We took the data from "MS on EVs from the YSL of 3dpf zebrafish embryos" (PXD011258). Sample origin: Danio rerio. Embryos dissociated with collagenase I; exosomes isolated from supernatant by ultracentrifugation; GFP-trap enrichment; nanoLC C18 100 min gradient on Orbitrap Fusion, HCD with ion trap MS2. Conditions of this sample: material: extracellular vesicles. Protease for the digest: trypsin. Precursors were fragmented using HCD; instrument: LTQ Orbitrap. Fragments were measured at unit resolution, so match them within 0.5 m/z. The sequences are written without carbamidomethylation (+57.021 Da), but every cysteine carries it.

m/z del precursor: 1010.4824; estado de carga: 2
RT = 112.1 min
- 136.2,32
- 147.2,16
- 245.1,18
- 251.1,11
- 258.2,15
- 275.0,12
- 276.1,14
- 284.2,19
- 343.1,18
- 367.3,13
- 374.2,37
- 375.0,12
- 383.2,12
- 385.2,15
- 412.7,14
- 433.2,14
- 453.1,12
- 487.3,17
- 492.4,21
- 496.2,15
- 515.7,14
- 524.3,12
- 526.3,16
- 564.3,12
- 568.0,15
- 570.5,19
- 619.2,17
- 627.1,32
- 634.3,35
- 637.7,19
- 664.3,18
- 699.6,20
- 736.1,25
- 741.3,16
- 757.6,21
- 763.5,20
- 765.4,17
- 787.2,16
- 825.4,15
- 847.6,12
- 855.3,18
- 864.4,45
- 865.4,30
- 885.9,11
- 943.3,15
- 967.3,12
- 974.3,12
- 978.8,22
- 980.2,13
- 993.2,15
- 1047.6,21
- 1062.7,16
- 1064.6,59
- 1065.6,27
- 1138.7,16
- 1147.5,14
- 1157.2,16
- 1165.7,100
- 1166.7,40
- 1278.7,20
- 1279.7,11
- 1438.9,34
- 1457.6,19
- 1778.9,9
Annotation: 147.2 = y1; 374.2 = y3; 487.3 = y4; 634.3 = y5; 763.5 = y6; 864.4 = y7; 1064.6 = y9; 1165.7 = y10; 1278.7 = y11; 1438.9 = y12; 251.1 = b2; 453.1 = b4; 855.3 = b7; 258.2 = y2-NH3; 1047.6 = y9-NH3; 564.3 = b5-H2O; 865.4 = y7 13C; 1065.6 = y9 13C; 1166.7 = y10 13C; 1279.7 = y11 13C
ID: YSSDECITSLTEFIVQK
Probability: 0.99
Molecular formula: C88H138N20O32S | Calculated monoisotopic mass: 2018.9507 Da | Precursor mass error: -0.2 ppm | Protein's organism: Danio rerio | Neutral mass: 2018.950 Da | Order not shown by the fragments: Y1-S2, S3-D4, S9-L10, V15-Q16